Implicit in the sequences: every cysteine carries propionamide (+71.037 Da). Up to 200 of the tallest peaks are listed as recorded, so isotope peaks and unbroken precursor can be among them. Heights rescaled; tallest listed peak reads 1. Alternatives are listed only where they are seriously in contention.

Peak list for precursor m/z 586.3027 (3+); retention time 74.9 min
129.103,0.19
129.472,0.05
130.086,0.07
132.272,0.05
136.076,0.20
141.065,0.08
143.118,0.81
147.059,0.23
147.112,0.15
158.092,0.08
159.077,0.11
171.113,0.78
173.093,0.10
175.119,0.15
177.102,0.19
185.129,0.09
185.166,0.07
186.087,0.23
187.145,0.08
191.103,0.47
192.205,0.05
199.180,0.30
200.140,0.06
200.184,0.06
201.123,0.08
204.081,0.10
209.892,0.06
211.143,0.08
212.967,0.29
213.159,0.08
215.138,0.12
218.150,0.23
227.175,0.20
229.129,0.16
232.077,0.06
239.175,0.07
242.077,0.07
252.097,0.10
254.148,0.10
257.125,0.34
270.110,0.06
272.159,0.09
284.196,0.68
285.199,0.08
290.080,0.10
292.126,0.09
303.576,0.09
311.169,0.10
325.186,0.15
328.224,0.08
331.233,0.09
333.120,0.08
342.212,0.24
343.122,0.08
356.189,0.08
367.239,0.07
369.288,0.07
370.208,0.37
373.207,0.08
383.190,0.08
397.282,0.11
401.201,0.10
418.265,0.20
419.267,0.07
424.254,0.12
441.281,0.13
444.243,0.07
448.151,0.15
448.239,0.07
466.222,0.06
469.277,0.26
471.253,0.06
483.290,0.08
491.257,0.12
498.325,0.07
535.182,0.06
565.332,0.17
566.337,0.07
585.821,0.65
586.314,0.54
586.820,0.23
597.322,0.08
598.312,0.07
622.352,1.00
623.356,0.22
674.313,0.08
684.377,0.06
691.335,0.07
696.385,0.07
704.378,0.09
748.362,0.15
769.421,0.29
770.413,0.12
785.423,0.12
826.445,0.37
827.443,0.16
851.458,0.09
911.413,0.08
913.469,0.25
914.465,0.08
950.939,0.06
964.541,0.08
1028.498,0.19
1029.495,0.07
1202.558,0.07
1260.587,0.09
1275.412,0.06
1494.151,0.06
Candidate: AVLITGCDSGFGFSLAK (prob. 99%)
Modified residues: only the fixed ones
Explained intensity: 43%
Backbone bonds with an ion: 15 of 16
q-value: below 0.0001
Observed mass: 1755.886 Da
Stretches of unproven order: A1-V2
Fragment ions:
- 147.112: y1
- 218.150: y2
- 331.233: y3
- 418.265: y4
- 565.332: y5
- 622.352: y6
- 769.421: y7
- 826.445: y8
- 913.469: y9
- 1028.498: y10
- 1202.558: y11
- 171.113: b2
- 284.196: b3
- 397.282: b4
- 498.325: b5
- 129.103: y1-H2O
- 130.086: y1-NH3
- 200.140: y2-H2O
- 201.123: y2-NH3
- 448.239: y9-H2O++
- 143.118: a2
- 254.148: internal-ITG-H2O
- 272.159: internal-ITG
- 292.126: internal-SGF
- 328.224: internal-LIT
- 333.120: internal-TGC
- 448.151: internal-TGCD
- 285.199: b3 isotope
- 419.267: y4 isotope
- 566.337: y5 isotope
- 623.356: y6 isotope
- 827.443: y8 isotope
- 914.465: y9 isotope
- 1029.495: y10 isotope

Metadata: Species of origin: Bos taurus. Sample details: strain: German Holstein; material: kidney cortex and medulla; medium: total mixed ration, 15% crude protein. The digest was prepared with trypsin. The instrument used was Q Exactive HF.